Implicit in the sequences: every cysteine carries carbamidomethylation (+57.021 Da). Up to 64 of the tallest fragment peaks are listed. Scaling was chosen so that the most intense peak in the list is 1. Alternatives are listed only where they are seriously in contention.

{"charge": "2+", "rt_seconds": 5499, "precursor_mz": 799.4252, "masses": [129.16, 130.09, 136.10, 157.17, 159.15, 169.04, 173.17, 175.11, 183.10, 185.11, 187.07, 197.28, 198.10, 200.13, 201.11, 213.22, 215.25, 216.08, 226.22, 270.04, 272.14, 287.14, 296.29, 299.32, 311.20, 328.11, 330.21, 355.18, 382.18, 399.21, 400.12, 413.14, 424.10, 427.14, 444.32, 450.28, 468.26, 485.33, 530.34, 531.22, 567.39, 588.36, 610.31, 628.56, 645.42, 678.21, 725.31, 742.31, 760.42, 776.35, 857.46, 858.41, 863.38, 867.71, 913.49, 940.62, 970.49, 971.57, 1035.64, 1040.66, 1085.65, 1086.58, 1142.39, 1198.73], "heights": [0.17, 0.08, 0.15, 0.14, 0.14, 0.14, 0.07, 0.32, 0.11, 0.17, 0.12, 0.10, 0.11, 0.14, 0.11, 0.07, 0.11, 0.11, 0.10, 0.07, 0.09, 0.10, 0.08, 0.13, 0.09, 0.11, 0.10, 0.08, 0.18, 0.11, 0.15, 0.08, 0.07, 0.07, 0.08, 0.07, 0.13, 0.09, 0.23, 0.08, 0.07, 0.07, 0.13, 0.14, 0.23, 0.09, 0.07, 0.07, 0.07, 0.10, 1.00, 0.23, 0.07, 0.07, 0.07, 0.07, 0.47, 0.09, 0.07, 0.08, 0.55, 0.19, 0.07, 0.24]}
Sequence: LANTLDIPDDILER
Confidence: firm
Modified residues: none
Elemental formula: C69H116N18O25
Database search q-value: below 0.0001
Taxon: Mycolicibacterium smegmatis
Neutral mass: 1596.836 Da
Order taken from the database: L1-A2, I11-E13
Assignments: 157.17 [a2 or y1-H2O] | 175.11 [y1] | 185.11 [b2] | 287.14 [y2-NH3] | 299.32 [b3] | 382.18 [b4-H2O] | 399.21 [y3-H2O] | 400.12 [b4] | 485.33 [a5] | 530.34 [y4] | 531.22 [y4 M+1] | 610.31 [b6-H2O] | 645.42 [y5] | 742.31 [y6-H2O] | 760.42 [y6] | 857.46 [y7] | 858.41 [y7 M+1] | 970.49 [y8] | 971.57 [y8 M+1] | 1040.66 [a10] | 1085.65 [y9] | 1086.58 [y9 M+1] | 1198.73 [y10]

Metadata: Source organism: Mycolicibacterium smegmatis. Conditions of this sample: material: whole cells; medium: Middlebrook 7H9; time: mid-exponential phase (OD600 0.8); genotype: nagA deletion mutant. Digest: trypsin. Tandem mass spectra were obtained on Orbitrap Fusion. Fragment tolerance: 0.5 m/z.